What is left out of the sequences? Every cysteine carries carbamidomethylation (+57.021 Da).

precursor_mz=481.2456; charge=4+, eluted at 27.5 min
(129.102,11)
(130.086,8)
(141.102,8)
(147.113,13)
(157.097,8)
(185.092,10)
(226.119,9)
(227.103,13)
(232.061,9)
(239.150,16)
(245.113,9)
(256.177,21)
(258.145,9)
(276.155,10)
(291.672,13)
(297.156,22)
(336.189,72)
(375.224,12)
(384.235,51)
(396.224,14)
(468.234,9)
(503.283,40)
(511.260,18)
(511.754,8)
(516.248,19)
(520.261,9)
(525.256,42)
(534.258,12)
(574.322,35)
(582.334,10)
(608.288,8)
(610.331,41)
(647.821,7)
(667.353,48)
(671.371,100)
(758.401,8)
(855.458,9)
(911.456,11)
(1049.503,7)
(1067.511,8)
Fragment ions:
mz,ion
147.11,y1
276.16,y2
375.22,y3
503.28,y5
574.32,y6
671.37,y7
336.19,y7²⁺
758.40,y8
855.46,y9
256.18,b2
384.24,b3
610.33,b5
667.35,b6
1067.51,b10
534.26,b10²⁺
129.10,y1-H2O
130.09,y1-NH3
258.15,y2-H2O
647.82,y14-H2O²⁺
239.15,b2-NH3
297.16,b5-NH3²⁺
1049.50,b10-H2O
525.26,b10-H2O²⁺
582.33,a5
157.10,int. SP-CO
185.09,int. SP
226.12,int. QP
227.10,int. PE
396.22,int. PAGAV
511.26,int. RQPE
Rank 1: VRQPEGPESSPSPAGAVEK, probability 99%
PTMs: none; Molecular formula: C81H132N24O30; Calculated mass: 1920.9541 Da; Precursor mass error: -0.4 ppm; Protein's organism: Homo sapiens

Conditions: The sample derives from Homo sapiens. Proteins were digested with trypsin. The technique used to fragment the peptides was HCD.